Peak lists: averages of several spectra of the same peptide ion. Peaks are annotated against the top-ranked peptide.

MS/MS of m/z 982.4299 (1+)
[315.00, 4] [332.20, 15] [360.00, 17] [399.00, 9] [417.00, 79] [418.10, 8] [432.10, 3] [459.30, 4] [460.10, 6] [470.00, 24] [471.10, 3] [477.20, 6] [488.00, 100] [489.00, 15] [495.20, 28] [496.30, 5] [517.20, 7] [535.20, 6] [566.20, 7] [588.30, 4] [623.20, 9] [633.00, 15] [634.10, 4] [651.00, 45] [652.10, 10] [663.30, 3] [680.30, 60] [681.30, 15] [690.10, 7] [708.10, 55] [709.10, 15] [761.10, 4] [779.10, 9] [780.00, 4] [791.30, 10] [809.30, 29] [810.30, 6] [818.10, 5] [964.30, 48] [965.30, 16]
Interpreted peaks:
- 495.20: y5
- 566.20: y6 +A
- 809.30: y9 +EGG
- 360.00: b3 +(ac)-MEG
- 417.00: b4 +G
- 488.00: b5 +A
- 651.00: b6 +Y
- 708.10: b7 +G
- 779.10: b8 +A
- 791.30: y9-H2O
- 470.00: b5-H2O
- 633.00: b6-H2O
- 690.10: b7-H2O
- 332.20: y4 or a3
- 623.20: y7 or a6
- 680.30: y8 or a7
- 964.30: parent-H2O
- 418.10: b4 iso1
- 471.10: b5-H2O iso1
- 489.00: b5 iso1
- 496.30: y5 iso1
- 634.10: b6-H2O iso1
- 652.10: b6 iso1
- 709.10: b7 iso1
- 780.00: b8 iso1
- 810.30: y9 iso1
Possible identities:
1. (ac)-MEGGAYGAGK	99%
Elemental formula: C41H63N11O15S; Bond coverage: 7 of 9; Organism: Rattus norvegicus; Residues the ladder does not order: E2-G3, G9-K10

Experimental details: In terms of species, the sample is from Rattus norvegicus. Fragmentation was carried out by CID. Fragment masses are of low resolution, good to about 0.5 m/z.